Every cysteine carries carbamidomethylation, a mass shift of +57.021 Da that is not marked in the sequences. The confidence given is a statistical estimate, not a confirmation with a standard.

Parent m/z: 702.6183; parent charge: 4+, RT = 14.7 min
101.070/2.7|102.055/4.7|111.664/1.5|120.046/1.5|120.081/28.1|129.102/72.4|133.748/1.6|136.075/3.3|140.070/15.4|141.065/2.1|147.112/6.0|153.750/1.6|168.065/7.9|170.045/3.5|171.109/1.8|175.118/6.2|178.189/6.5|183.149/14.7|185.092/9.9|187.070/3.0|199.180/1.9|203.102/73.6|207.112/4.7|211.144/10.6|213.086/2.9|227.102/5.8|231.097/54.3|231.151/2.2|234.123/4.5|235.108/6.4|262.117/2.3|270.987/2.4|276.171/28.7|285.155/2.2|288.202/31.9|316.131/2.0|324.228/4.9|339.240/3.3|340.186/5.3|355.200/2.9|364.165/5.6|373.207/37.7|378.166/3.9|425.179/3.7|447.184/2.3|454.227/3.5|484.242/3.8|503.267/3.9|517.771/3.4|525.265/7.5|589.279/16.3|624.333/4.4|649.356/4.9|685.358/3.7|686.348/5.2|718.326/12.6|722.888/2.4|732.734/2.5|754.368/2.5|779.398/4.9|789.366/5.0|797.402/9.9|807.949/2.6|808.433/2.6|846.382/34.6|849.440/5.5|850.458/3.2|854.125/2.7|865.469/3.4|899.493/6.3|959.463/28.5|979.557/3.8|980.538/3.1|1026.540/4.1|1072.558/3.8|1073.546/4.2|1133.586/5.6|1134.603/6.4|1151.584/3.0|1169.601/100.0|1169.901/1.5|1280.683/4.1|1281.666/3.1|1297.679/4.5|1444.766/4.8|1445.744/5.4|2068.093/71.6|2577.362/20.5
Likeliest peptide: TEFSFKPLENAVFKPILGAESEPEK, probability 99%
Elemental formula: C130H199N29O40
Theoretical neutral mass: 2806.4429 Da
Explained intensity: 76%
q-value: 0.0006
Precursor neutral mass: 2806.444 Da
Fragment annotation: 147.112 (y1), 373.207 (y3), 589.279 (y5), 718.326 (y6), 789.366 (y7), 846.382 (y8), 959.463 (y9), 1072.558 (y10), 1169.601 (y11), 649.356 (y12++), 1444.766 (y13), 722.888 (y13++), 807.949 (y15++), 2068.093 (y19), 732.734 (y20+++), 2577.362 (y23), 231.097 (b2), 378.166 (b3), 129.102 (y1-H2O), 355.200 (y3-H2O), 484.242 (y4-H2O), 1151.584 (y11-H2O), 1280.683 (y12-NH3), 213.086 (b2-H2O), 447.184 (b4-H2O), 203.102 (a2), 183.149 (PL-CO internal), 207.112 (FS-CO internal), 211.144 (PL internal), 227.102 (EP internal), 235.108 (FS internal), 276.171 (FK internal), 285.155 (NAV internal), 324.228 (PIL internal), 339.240 (KPL internal), 340.186 (PLE internal), 454.227 (PLEN internal), 525.265 (PLENA internal), 624.333 (PLENAV internal), 102.055 (E immonium), 120.081 (F immonium)

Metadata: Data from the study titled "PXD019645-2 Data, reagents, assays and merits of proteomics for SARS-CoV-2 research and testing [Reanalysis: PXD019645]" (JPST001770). Digestion of the proteins employed trypsin. Mass spectrometer: Orbitrap Fusion Lumos.